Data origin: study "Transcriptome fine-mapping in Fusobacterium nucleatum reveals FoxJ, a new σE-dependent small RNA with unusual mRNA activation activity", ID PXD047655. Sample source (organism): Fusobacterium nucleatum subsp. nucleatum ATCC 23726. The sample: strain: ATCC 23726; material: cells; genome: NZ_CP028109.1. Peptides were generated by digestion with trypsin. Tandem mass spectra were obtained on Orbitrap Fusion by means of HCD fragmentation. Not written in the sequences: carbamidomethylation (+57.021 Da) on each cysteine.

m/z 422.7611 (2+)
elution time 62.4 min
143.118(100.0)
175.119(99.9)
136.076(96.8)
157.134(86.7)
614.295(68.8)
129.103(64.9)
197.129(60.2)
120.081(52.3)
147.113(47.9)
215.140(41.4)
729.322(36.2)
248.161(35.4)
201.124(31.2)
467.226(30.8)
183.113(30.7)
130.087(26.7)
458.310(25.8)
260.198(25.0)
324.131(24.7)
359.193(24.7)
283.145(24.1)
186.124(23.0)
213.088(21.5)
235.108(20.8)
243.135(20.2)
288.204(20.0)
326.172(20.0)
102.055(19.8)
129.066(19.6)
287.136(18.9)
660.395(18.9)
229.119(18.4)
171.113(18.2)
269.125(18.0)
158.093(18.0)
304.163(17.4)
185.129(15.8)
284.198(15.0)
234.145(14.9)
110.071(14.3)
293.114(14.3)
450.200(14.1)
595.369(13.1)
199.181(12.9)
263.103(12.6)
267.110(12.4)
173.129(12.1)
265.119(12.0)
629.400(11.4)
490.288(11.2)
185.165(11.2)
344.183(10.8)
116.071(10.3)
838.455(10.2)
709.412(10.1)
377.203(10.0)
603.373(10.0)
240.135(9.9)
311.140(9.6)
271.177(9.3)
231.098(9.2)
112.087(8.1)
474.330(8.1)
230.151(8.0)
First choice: ALGLIETK
Confidence: 0.99
Elemental formula: C38H69N9O12
Monoisotopic mass: 843.5066 Da
Mass error: +1.3 ppm
Matched intensity: 23%
Bond coverage: 6 of 7
Protein: BMC domain protein (pduA, D5RF35)
Position in protein: 3-10
Measured neutral mass: 843.508 Da
Order not shown by the fragments: A1-L2
Identified fragments: y1 147.113, y2 248.161, y3 377.203, y4 490.288, y5 603.373, y6 660.395, b2 185.129, y1-H2O 129.103, y1-NH3 130.087, y2-H2O 230.151, y3-H2O 359.193, a2 157.134, immonium E 102.055
Further peaks fit a co-eluting peptide: GIGSIENHGLIR [z=3] - b2 171.113, y1 175.119, y2 288.204, y4 458.310, y5 595.369, y6 709.412, y7 838.455